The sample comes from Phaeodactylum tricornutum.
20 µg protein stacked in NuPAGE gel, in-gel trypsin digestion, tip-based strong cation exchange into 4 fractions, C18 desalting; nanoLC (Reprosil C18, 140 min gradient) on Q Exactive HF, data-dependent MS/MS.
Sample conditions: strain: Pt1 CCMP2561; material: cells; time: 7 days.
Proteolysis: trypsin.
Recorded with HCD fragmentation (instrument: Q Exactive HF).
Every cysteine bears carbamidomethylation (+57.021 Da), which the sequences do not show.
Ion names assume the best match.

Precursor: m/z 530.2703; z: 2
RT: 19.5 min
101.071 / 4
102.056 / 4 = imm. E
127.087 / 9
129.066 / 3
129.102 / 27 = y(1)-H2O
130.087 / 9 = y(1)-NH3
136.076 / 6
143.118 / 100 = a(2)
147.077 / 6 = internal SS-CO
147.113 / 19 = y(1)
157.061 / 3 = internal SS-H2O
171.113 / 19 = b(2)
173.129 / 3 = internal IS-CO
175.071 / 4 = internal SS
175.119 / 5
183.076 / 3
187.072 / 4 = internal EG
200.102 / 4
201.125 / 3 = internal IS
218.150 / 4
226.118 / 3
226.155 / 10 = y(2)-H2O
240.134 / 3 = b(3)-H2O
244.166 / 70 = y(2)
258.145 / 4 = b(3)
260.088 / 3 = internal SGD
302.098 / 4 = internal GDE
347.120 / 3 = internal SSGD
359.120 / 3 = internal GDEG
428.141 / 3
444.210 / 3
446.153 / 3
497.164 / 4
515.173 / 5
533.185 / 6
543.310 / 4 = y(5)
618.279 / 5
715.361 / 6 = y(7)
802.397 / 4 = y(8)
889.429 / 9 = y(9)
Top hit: GISSGDEGIPK
Estimated confidence: confident, 99%
Elemental formula: C44H74N12O18 | Calculated mass: 1058.5244 Da | Error: +1.5 ppm | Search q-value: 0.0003 | Protein: Uncharacterized protein (PTTT1_LOCUS40719, A0A8J9SDX5) | Residues: 206-216 | Taxon: Phaeodactylum tricornutum | Precursor neutral mass: 1058.526 Da